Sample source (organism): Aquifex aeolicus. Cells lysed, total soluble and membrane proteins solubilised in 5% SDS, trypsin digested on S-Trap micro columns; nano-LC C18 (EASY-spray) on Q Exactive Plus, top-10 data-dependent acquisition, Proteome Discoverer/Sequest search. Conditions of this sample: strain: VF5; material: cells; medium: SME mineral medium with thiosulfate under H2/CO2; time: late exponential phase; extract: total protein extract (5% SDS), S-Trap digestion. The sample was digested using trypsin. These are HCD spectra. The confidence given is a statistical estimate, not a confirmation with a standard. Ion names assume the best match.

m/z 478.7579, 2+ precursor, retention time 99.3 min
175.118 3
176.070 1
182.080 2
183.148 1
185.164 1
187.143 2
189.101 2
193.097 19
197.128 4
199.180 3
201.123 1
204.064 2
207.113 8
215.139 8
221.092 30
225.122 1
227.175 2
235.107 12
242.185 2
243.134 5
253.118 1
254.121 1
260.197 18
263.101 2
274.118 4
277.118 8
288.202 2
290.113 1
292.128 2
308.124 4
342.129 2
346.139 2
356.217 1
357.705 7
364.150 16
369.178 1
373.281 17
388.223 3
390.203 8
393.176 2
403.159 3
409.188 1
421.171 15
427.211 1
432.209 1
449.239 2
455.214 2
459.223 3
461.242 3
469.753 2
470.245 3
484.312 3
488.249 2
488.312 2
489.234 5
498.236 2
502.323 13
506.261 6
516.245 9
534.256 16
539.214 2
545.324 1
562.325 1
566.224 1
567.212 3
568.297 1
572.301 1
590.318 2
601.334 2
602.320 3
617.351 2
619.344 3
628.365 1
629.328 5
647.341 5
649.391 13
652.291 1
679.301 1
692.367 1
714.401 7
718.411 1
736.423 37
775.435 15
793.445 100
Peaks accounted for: 260.197: y2 +LK, 373.281: y3 +L, 502.323: y4 +E, 649.391: y5 +F, 736.423: y6 +S, 793.445: y7 +G, 221.092: b2 +YG, 308.124: b3 +S, 242.185: y2-H2O, 484.312: y4-H2O, 718.411: y6-H2O, 775.435: y7-H2O, 388.223: y7-H2O++, 290.113: b3-H2O, 566.224: b5-H2O, 679.301: b6-H2O, 193.097: a2, 469.753: p-H2O++, 470.245: p-NH3++, 199.180: LL-CO internal, 207.113: SF-CO internal, 215.139: EL-CO internal, 225.122: EL-H2O internal, 227.175: LL internal, 235.107: SF internal, 243.134: EL internal, 274.118: GSF-H2O internal, 277.118: FE internal, 292.128: GSF internal, 346.139: SFE-H2O internal, 356.217: ELL internal, 364.150: SFE internal, 390.203: FEL internal, 421.171: GSFE internal
Proposed peptide: YGSFELLK [0.99]
Calculated mass: 955.5015 Da; Explained intensity: 73%; Cleavages seen: 6 of 7; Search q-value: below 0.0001; Protein's organism: Aquifex aeolicus; Stretches of unproven order: L7-K8